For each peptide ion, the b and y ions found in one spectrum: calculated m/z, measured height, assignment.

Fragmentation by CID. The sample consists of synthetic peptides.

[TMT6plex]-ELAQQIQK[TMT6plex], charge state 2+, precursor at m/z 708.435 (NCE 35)
504.334   100 y2 | 543.334   75 b3 | 799.451   74 b5 | 944.573   72 y6 | 617.418   69 y3 | 671.393   66 b4 |
472.297   65 b2 | 1057.657   59 y7 | 359.213   55 b1 | 912.535   55 b6 | 873.536   51 y5 | 745.477   46 y4 |
376.276   43 y1 | 1040.594   42 b7 | 472.790   9 y6²⁺ | 529.332   3 y7²⁺ | 373.242   2 y4²⁺ | 437.271   2 y5²⁺

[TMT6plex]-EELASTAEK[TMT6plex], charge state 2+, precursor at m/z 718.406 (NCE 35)
677.403   100 y4 | 835.472   68 y6 | 488.255   64 b2 | 672.377   64 b4 | 376.276   60 y1 | 764.435   60 y5 |
601.339   56 b3 | 948.556   40 y7 | 1060.536   36 b8 | 359.213   28 b1 | 576.355   28 y3 | 505.318   24 y2 |
759.409   24 b5 | 1077.599   24 y8 | 860.456   16 b6 | 931.493   16 b7 | 474.782   8 y7²⁺

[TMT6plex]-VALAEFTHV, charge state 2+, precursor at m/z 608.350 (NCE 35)
961.556   100 b7 | 549.811   82 b8²⁺ | 713.440   54 b5 | 860.508   39 b6 | 255.145   28 y2 | 513.360   13 b3 |
584.397   13 b4 | 503.261   11 y4 | 356.193   9 y3 | 329.239   6 b1 | 887.462   6 y8 | 400.276   5 b2 |
703.341   3 y6 | 632.304   2 y5 | 816.425   2 y7

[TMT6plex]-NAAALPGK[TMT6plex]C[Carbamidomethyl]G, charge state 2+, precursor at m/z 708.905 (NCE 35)
747.402   100 y5 | 670.409   64 b5 | 557.324   45 b4 | 671.389   24 b9²⁺ | 486.287   18 b3 | 860.486   18 y6 |
650.349   17 y4 | 931.523   16 y7 | 1002.560   15 y8 | 415.250   14 b2 | 591.374   14 b8²⁺ | 344.213   10 b1 |
1073.598   8 y9 | 593.328   6 y3 | 767.461   1 b6 | 824.483   1 b7

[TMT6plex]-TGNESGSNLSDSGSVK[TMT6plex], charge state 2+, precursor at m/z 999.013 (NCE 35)
706.430   100 y5 | 1291.596   94 b11 | 376.276   19 y1 | 631.325   19 b4 | 1366.701   19 y12 | 908.489   17 y7 |
976.453   16 b8 | 1089.537   14 b9 | 1621.750   13 b15 | 821.457   10 y6 | 1279.669   9 y11 | 619.398   8 y4 |
718.357   8 b5 | 1666.808   8 y15 | 475.344   7 y2 | 502.282   7 b3 | 1021.573   7 y8 | 1135.616   7 y9 |
1176.569   7 b10 | 1378.628   6 b12 | 1522.682   6 b14 | 562.376   5 y3 | 1222.648   5 y10 | 862.410   4 b7 |
1435.650   4 b13 | 1495.744   4 y13 | 331.218   3 b1 | 775.378   3 b6 | 833.908   2 y15²⁺ | 1609.787   2 y14 |
388.239   1 b2

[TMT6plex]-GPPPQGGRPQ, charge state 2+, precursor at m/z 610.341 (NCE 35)
488.780   100 b8²⁺ | 933.490   46 y9 | 287.192   28 b1 | 467.249   26 y9²⁺ | 836.437   21 y8 | 418.722   18 y8²⁺ |
739.385   18 y7 | 706.409   17 b5 | 244.129   15 y2 | 514.273   11 y5 | 537.306   11 b9²⁺ | 384.244   8 b2 |
370.196   7 y7²⁺ | 763.430   6 b6 | 820.451   6 b7 | 578.350   3 b4 | 642.332   3 y6 | 976.553   3 b8 |
457.252   2 y4 | 481.297   2 b3